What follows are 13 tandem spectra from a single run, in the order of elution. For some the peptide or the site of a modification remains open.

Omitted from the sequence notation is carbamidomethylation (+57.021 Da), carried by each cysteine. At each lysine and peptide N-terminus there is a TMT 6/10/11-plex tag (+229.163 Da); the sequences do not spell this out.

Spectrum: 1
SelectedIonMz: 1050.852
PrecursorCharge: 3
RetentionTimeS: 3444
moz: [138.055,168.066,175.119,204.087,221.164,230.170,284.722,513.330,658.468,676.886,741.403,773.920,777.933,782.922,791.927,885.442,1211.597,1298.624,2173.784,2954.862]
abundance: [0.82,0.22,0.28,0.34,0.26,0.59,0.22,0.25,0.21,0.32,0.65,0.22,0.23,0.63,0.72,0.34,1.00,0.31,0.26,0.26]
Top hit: AKPAAQS(ph)EEETATSPAASPTPQSAER
Match confidence: 0.85
Also possible: none of these, probability 0.15
Chemical formula: C123[13C]8H215N34[15N]2O51P
Monoisotopic mass: 3149.5284 Da
From protein: Eukaryotic translation initiation factor 3 subunit B (Eif3b, Q8JZQ9)
Protein positions: 62-87
Assigned peaks:
  175.119 y1
  230.170 tag ion
  513.330 b6 2+
  658.468 b2
  676.886 b9-H3PO4 2+
  741.403 b10-H3PO4 2+
  791.927 b11-H3PO4 2+
  885.442 y8
  1211.597 y12
  1298.624 y13

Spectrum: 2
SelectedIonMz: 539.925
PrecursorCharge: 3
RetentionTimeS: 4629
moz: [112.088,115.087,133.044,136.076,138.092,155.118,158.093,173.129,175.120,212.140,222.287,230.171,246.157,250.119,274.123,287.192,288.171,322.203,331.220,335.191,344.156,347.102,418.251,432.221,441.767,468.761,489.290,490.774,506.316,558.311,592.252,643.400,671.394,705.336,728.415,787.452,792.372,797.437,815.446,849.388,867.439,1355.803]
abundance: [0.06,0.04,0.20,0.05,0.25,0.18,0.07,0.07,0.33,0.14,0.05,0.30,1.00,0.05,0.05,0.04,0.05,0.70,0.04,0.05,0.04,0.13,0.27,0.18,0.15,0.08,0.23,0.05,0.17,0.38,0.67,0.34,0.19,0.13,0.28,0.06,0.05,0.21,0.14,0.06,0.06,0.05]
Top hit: TSAS(ph)IGSLCADAR
Match confidence: 0.99
Chemical formula: C59[13C]4H110N18[15N]O26PS
Monoisotopic mass: 1616.7432 Da
From protein: Myelin proteolipid protein (Plp1, P60202)
Protein positions: 193-205
Assigned peaks:
  112.088 imm(R-NH3)
  133.044 imm(C(cam))
  158.093 y1-NH3
  175.120 y1
  230.171 tag ion
  246.157 y2
  274.123 int(LC)
  331.220 b1
  344.156 y3-NH3
  347.102 int(CAD)
  418.251 b2
  432.221 y4
  489.290 b3
  558.311 b4-H3PO4
  592.252 y5
  671.394 b5-H3PO4
  705.336 y6
  728.415 b6-H3PO4
  792.372 y7
  815.446 b7-H3PO4
  849.388 y8

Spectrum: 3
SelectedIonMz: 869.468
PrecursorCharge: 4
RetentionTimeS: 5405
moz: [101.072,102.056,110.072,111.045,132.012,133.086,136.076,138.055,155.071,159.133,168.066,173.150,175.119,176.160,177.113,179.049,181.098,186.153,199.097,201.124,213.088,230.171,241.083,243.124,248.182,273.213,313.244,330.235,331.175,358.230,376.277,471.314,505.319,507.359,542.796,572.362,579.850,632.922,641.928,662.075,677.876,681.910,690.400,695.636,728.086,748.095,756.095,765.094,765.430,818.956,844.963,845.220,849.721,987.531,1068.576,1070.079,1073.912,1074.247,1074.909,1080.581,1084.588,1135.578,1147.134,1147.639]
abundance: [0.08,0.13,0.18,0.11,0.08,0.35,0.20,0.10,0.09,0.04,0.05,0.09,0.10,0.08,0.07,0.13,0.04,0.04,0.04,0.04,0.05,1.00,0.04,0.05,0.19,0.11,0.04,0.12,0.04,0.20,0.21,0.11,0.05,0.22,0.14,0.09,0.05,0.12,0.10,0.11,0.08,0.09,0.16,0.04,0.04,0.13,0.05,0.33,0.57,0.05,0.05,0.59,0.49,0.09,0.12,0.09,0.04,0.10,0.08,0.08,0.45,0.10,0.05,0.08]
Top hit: QLTFTAEDSGKESKT(ph)PPAEGQEK
Match confidence: 0.55
Also possible: QLTFTAEDSGKES(ph)KTPPAEGQEK, probability 0.30; QLTFTAEDS(ph)GKESKTPPAEGQEK, probability 0.05; none of these, probability 0.10
From protein: Translin-associated protein X (Tsnax, Q9QZE7)
Protein positions: 151-173
Assigned peaks, assuming the first:
  101.072 imm(Q)
  102.056 imm(E)
  230.171 tag ion
  330.235 a1
  358.230 b1
  376.277 y1
  471.314 b2
  505.319 y2
  542.796 y8 2+
  572.362 b3
  690.400 y4
  818.956 b11 2+
  844.963 precursor-H3PO4 4+
  987.531 y7
  1084.588 y8
  1135.578 b8
  1147.134 b15-H3PO4 2+
  1147.639 b15-H3PO4 2+ iso1

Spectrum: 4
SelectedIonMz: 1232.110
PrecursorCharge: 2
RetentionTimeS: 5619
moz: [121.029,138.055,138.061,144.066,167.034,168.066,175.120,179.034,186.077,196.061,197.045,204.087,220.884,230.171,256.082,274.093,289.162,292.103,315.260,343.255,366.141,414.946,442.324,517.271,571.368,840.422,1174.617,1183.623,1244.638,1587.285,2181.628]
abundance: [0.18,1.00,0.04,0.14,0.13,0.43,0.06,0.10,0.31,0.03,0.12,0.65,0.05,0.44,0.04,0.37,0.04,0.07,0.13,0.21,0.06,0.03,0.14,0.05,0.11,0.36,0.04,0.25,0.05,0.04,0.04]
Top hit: IVEGQGQSSEVIS(ph)PPEEVNR
Match confidence: 0.85
Also possible: none of these, probability 0.15
Chemical formula: C98[13C]4H169N27[15N]O40P
Monoisotopic mass: 2462.1893 Da
From protein: Kinesin-like protein KIF1B (Kif1b, Q60575)
Protein positions: 1063-1082
Assigned peaks:
  175.120 y1
  230.171 tag ion
  289.162 y2
  315.260 a1
  343.255 b1
  442.324 b2
  517.271 y4
  571.368 b3
  840.422 y7
  1244.638 b10

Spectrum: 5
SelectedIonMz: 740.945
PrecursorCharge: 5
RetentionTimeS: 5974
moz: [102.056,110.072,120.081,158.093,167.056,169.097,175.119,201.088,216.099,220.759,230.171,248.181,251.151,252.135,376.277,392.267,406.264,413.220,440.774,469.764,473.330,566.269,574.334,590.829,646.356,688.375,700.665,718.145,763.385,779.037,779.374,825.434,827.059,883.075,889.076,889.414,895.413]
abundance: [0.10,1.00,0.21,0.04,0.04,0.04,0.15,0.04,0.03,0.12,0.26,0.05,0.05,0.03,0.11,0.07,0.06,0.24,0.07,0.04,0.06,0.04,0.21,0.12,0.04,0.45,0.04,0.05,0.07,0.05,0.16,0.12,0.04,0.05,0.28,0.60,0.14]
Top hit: KSHS(ph)ANDSEEFFREDDSGADLHNATNLR
Match confidence: 0.65
Also possible: KS(ph)HSANDSEEFFREDDSGADLHNATNLR, probability 0.20; none of these, probability 0.15
Assigned peaks, assuming the first:
  102.056 imm(E)
  110.072 imm(H)
  120.081 imm(F)
  158.093 y1-NH3
  175.119 y1
  216.099 int(TN)
  230.171 tag ion
  251.151 int(LH)
  406.264 b3 2+
  413.220 y7 2+
  440.774 b4-H3PO4 2+
  469.764 y8 2+
  574.334 y5
  590.829 b7-H3PO4 2+
  688.375 y6
  763.385 b10-H3PO4 2+
  825.434 y7

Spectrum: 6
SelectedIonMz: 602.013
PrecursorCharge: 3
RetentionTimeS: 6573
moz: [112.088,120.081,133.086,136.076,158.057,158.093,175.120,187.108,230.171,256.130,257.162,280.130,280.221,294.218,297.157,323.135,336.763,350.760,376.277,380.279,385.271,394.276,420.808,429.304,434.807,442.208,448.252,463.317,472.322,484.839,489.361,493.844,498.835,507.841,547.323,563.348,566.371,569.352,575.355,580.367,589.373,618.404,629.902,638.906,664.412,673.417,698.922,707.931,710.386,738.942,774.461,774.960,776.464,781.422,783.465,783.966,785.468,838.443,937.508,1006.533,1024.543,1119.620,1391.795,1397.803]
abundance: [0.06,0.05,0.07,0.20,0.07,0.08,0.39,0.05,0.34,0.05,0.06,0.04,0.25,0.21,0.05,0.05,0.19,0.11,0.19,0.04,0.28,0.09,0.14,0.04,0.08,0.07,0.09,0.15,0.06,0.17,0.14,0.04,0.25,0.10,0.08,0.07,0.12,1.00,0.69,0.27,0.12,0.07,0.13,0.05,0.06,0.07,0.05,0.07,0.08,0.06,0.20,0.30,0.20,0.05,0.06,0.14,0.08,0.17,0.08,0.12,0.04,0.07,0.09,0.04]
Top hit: KLS(ph)VGAYVSSVR
Match confidence: 0.99
Chemical formula: C72[13C]8H137N18[15N]2O24P
Monoisotopic mass: 1803.0061 Da
From protein: SEC23-interacting protein (Sec23ip, Q6NZC7)
Protein positions: 746-757
Assigned peaks:
  112.088 imm(R-NH3)
  136.076 imm(Y)
  158.093 y1-NH3
  175.120 y1
  187.108 int(VS)
  230.171 tag ion
  257.162 y2-NH3
  294.218 b1 2+
  350.760 b2 2+
  385.271 b3-H3PO4 2+
  434.807 b4-H3PO4 2+
  448.252 y4
  463.317 b5-H3PO4 2+
  498.835 b6-H3PO4 2+
  547.323 y5
  569.352 precursor-H3PO4 3+
  580.367 b7-H3PO4 2+
  629.902 b8-H3PO4 2+
  673.417 b9-H3PO4 2+
  710.386 y6
  781.422 y7
  838.443 y8
  937.508 y9
  1006.533 y10-H3PO4
  1119.620 y11-H3PO4

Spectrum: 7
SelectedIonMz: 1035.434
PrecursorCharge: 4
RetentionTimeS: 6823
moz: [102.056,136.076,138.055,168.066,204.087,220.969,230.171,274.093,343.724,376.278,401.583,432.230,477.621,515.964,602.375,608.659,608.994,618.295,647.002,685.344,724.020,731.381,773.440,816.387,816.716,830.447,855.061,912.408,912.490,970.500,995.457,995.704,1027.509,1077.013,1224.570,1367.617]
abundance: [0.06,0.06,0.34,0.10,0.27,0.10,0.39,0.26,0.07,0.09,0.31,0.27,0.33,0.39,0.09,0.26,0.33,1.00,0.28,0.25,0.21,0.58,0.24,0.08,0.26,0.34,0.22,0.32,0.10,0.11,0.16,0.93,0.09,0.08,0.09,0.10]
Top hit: SDADLVGGGEDGDDY(ph)DDDDY(ph)DDIDRGRFPVNK
Match confidence: 0.90
Chemical formula: C161[13C]8H252N42[15N]2O73P2
Monoisotopic mass: 4137.7044 Da
From protein: Receptor-type tyrosine-protein phosphatase zeta (Ptprz1, B9EKR1)
Protein positions: 1416-1447
Assigned peaks:
  102.056 imm(E)
  136.076 imm(Y)
  230.171 tag ion
  343.724 y4 2+
  376.278 y1
  401.583 y8 3+
  432.230 b2
  477.621 y10 3+
  515.964 y11 3+
  618.295 b4
  731.381 b5
  773.440 y11 2+
  830.447 b6

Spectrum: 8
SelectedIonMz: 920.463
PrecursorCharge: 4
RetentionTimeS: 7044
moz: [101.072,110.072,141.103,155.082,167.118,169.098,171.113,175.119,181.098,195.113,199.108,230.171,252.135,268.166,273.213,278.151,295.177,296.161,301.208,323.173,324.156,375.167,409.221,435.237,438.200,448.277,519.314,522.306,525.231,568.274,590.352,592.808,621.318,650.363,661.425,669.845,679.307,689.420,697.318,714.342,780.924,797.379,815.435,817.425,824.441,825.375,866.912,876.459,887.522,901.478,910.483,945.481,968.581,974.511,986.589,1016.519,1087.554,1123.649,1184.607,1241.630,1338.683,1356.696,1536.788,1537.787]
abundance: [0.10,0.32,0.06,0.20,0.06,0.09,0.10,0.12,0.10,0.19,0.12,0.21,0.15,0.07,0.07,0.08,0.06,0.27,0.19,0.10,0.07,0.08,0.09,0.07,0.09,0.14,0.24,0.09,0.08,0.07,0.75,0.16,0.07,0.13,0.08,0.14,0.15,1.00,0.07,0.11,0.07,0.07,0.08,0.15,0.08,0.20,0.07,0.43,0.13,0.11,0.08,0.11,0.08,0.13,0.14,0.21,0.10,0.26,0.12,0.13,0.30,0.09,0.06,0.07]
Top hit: AFAAVPTVHPPENSATQPPTPGPAAS(ph)PEQLSFR
Match confidence: 0.99
Chemical formula: C159[13C]4H250N42[15N]O52P
Monoisotopic mass: 3677.8082 Da
From protein: Protein scribble homolog (Scrib, Q80U72)
Protein positions: 1334-1366
Assigned peaks:
  101.072 imm(Q)
  110.072 imm(H)
  141.103 int(PA-CO)
  155.082 int(PG)
  167.118 int(PP-CO)
  169.098 int(PA)
  171.113 int(AV)
  175.119 y1
  181.098 int(PT-H2O)
  195.113 int(PP)
  199.108 int(PT)
  230.171 tag ion
  252.135 int(PGP)
  268.166 int(AVP)
  273.213 a1
  278.151 int(PPT-H2O)
  296.161 int(PPT)
  301.208 b1
  323.173 int(QPP)
  324.156 int(PPE)
  409.221 y3
  435.237 int(PTVH)
  438.200 int(PPEN)
  448.277 b2
  519.314 b3
  522.306 y4
  525.231 int(PPENS)
  590.352 b4
  592.808 y11-H3PO4 2+
  621.318 y12-H3PO4 2+
  650.363 y5
  661.425 a5
  669.845 y13-H3PO4 2+
  689.420 b5
  780.924 b13 2+
  815.435 b14-H2O 2+
  817.425 y16-H3PO4 2+
  824.441 b14 2+
  876.459 y7
  887.522 b7
  901.478 b16-H2O 2+
  910.483 b16 2+
  945.481 y8-H3PO4
  968.581 b8-H2O
  974.511 b17 2+
  986.589 b8
  1016.519 y9-H3PO4
  1087.554 y10-H3PO4
  1123.649 b9
  1184.607 y11-H3PO4
  1241.630 y12-H3PO4
  1338.683 y13-H3PO4
  1536.788 y15-H3PO4
  1537.787 y15-H3PO4 iso1

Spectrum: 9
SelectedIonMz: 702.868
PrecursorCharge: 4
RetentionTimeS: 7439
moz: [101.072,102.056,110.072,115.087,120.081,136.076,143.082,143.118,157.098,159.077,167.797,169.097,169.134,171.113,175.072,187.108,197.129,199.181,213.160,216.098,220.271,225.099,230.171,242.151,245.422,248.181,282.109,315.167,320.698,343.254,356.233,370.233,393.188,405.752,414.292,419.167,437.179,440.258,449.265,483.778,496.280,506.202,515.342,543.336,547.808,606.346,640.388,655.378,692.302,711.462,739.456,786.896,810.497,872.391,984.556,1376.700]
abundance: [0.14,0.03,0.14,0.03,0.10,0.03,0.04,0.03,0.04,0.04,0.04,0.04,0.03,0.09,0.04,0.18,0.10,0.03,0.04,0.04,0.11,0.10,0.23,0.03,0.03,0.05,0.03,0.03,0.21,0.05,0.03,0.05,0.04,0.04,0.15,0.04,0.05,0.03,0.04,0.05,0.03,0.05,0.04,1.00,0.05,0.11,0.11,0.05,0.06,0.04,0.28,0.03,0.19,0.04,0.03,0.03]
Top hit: LAEPVASSQVLIVAAAAPTSPDHS(ph)PA
Match confidence: 0.65
Also possible: LAEPVASSQVLIVAAAAPTS(ph)PDHSPA, probability 0.25
From protein: Voltage-dependent calcium channel beta subunit-associated regulatory protein (Cbarp, Q66L44)
Protein positions: 673-698
Assigned peaks, assuming the first:
  101.072 imm(Q)
  102.056 imm(E)
  110.072 imm(H)
  115.087 int(AA-CO)
  143.082 int(AA)
  143.118 int(VA-CO)
  159.077 int(AS)
  169.097 y2-H2O
  169.134 int(PV-CO)
  171.113 int(VA)
  175.072 int(SS)
  187.108 y2
  197.129 int(PV)
  213.160 int(VL)
  216.098 int(SQ)
  230.171 tag ion
  242.151 int(VAA)
  315.167 int(SQV)
  343.254 b1
  393.188 y4-H3PO4
  414.292 b2
  437.179 int(SPDH)
  515.342 a3
  543.336 b3
  640.388 b4
  692.302 y7-H3PO4
  711.462 a5
  739.456 b5
  810.497 b6
  984.556 b8

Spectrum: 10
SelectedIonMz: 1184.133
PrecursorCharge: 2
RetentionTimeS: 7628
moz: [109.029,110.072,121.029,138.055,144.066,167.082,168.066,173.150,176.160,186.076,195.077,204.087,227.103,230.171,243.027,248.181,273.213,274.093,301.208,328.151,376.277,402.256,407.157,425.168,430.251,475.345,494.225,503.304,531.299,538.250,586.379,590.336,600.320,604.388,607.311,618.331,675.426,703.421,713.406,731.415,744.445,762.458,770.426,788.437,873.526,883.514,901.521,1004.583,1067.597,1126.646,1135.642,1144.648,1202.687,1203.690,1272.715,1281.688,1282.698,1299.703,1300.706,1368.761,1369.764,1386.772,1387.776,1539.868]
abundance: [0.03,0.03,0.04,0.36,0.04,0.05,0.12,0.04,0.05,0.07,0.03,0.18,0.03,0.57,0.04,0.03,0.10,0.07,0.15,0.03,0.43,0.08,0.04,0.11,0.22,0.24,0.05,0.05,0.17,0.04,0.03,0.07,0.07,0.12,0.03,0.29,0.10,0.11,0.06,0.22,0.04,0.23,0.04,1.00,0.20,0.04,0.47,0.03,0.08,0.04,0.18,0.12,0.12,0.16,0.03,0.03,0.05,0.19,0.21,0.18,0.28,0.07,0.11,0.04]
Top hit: AETSLGIPS(ph)PTEISAEVK
Match confidence: 0.99
Chemical formula: C95[13C]8H174N21[15N]2O37P
Monoisotopic mass: 2366.2388 Da
From protein: Protein FAM114A2 (Fam114a2, Q8VE88)
Protein positions: 111-128
Assigned peaks:
  230.171 tag ion
  273.213 a1
  301.208 b1
  328.151 int(PTE)
  376.277 y1
  402.256 a2
  430.251 b2
  475.345 y2
  503.304 a3
  531.299 b3
  586.379 y3-H2O
  590.336 a4
  600.320 b4-H2O
  604.388 y3
  618.331 b4
  675.426 y4
  703.421 a5
  713.406 b5-H2O
  731.415 b5
  744.445 y5-H2O
  762.458 y5
  770.426 b6-H2O
  788.437 b6
  873.526 a7
  883.514 b7-H2O
  901.521 b7
  1004.583 y7
  1067.597 b9-H3PO4
  1202.687 y9
  1203.690 y9 iso1
  1368.761 y11-H3PO4
  1369.764 y11-H3PO4 iso1

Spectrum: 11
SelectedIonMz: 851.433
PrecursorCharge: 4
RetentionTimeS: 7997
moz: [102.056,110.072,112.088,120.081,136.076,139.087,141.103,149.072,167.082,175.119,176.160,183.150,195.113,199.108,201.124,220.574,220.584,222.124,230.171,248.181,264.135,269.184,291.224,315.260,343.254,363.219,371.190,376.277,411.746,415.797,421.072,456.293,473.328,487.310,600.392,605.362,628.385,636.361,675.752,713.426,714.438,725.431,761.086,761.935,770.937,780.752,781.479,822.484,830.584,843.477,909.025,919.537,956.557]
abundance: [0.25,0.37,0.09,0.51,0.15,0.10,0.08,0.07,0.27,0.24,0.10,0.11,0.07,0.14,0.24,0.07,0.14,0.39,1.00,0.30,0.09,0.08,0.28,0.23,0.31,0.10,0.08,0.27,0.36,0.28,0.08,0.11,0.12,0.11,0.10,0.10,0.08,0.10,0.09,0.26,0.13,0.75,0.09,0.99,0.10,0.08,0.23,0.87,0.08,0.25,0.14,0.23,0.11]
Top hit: LSGINEIPRPFS(ph)PPVTSNTS(ph)PPPTAPLAR
Match confidence: 0.60
Also possible: LSGINEIPRPFS(ph)PPVTS(ph)NTSPPPTAPLAR, probability 0.10; LSGINEIPRPFS(ph)PPVT(ph)SNTSPPPTAPLAR, probability 0.05; LSGINEIPRPFS(ph)PPVTSNT(ph)SPPPTAPLAR, probability 0.05; none of these, probability 0.20
From protein: F-BAR domain only protein 2 (Fcho2, Q3UQN2)
Protein positions: 476-504
Assigned peaks, assuming the first:
  102.056 imm(E)
  112.088 imm(R-NH3)
  120.081 imm(F)
  175.119 y1
  195.113 int(PP)
  199.108 int(PT)
  201.124 int(VT)
  230.171 tag ion
  315.260 a1
  343.254 b1
  363.219 y7 2+
  411.746 y8 2+
  456.293 y4
  487.310 b3
  600.392 b4
  605.362 b9 2+
  628.385 y6
  714.438 b5
  725.431 y7
  761.935 b12-H3PO4 2+
  822.484 y8
  843.477 b6
  919.537 y9
  956.557 b7

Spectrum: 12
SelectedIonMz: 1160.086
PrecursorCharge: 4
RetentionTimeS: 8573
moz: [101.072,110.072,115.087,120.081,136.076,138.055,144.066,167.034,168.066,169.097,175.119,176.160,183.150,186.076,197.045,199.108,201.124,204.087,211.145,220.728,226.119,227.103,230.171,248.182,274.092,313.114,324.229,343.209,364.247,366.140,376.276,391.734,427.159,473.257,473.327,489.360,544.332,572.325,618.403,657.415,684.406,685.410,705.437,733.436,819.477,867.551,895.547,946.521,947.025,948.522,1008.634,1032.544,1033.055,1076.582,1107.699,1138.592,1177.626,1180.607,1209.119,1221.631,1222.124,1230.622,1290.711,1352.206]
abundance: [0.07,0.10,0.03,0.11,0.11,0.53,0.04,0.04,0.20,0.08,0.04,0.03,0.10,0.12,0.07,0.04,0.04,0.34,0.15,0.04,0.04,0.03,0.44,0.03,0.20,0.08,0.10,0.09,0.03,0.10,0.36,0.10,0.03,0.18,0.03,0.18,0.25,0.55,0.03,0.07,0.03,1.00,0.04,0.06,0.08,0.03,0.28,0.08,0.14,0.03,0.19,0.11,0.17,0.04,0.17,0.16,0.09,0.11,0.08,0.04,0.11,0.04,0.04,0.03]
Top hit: ENVIPLLVTS(ph)NSDQFLTT(ph)PDGDEKDITQENSELK
Match confidence: 0.30
Also possible: ENVIPLLVTSNS(ph)DQFLTT(ph)PDGDEKDITQENSELK, probability 0.25; ENVIPLLVT(ph)SNSDQFLTT(ph)PDGDEKDITQENSELK, probability 0.15; ENVIPLLVTS(ph)NSDQFLT(ph)TPDGDEKDITQENSELK, probability 0.05; none of these, probability 0.25
Assigned peaks, assuming the first:
  101.072 imm(Q)
  120.081 imm(F)
  183.150 int(IP-CO)
  201.124 int(VT)
  211.145 int(IP)
  230.171 tag ion
  324.229 int(IPL)
  376.276 y1
  473.257 b2
  489.360 y2
  544.332 a3
  572.325 b3
  618.403 y3
  657.415 a4
  685.410 b4
  705.437 y4
  819.477 y5
  867.551 a6
  895.547 b6
  946.521 y12 2+
  947.025 y12 2+ iso1
  948.522 y6
  1008.634 b7
  1032.544 y14 2+
  1033.055 y14 2+ iso1
  1076.582 y7
  1107.699 b8
  1138.592 y16 2+
  1177.626 y8
  1230.622 y18-H3PO4 2+
  1290.711 y9

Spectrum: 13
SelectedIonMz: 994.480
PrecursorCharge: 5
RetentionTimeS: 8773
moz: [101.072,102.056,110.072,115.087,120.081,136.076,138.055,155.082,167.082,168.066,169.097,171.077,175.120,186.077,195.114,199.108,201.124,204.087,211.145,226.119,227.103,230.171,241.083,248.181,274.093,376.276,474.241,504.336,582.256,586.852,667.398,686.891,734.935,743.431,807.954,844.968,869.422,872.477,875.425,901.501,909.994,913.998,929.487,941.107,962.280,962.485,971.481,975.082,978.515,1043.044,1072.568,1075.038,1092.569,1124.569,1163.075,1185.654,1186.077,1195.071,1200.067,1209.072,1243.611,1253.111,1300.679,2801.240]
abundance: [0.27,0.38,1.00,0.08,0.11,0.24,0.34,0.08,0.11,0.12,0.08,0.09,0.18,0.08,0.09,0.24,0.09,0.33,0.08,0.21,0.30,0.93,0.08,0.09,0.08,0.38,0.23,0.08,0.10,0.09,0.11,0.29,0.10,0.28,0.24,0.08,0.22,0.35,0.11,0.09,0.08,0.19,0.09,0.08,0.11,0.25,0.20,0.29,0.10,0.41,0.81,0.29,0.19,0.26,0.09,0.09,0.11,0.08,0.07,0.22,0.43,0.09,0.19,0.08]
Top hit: EDVIEKAELEEM(ox)EEVHPS(ph)DEEEEETKAESFYQK
Match confidence: 0.80
Also possible: EDVIEKAELEEM(ox)EEVHPSDEEEEET(ph)KAESFYQK, probability 0.10
From protein: Microtubule-associated protein 1A (Map1a, Q9QYR6)
Protein positions: 650-682
Assigned peaks, assuming the first:
  101.072 imm(Q)
  102.056 imm(E)
  110.072 imm(H)
  120.081 imm(F)
  136.076 imm(Y)
  230.171 tag ion
  376.276 y1
  474.241 b2
  504.336 y2
  586.852 b6 2+
  667.398 y3
  686.891 b8 2+
  743.431 b9 2+
  807.954 b10 2+
  844.968 y10 2+
  872.477 b11 2+
  901.501 y5
  1075.038 b14 2+
  1124.569 b15 2+
  1195.071 y16-H3PO4 2+
  1243.611 y17-H3PO4 2+

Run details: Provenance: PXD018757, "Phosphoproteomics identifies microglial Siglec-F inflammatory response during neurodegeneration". Taxonomy: Mus musculus. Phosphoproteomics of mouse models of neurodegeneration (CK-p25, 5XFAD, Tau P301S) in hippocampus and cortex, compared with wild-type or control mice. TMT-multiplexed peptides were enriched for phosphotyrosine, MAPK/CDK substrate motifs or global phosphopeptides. Conditions of this sample: method: TMT labelled, phosphopeptide enrichment, LC-MS/MS. The protein sample was treated with trypsin for digestion. Note that fragmentation was by HCD.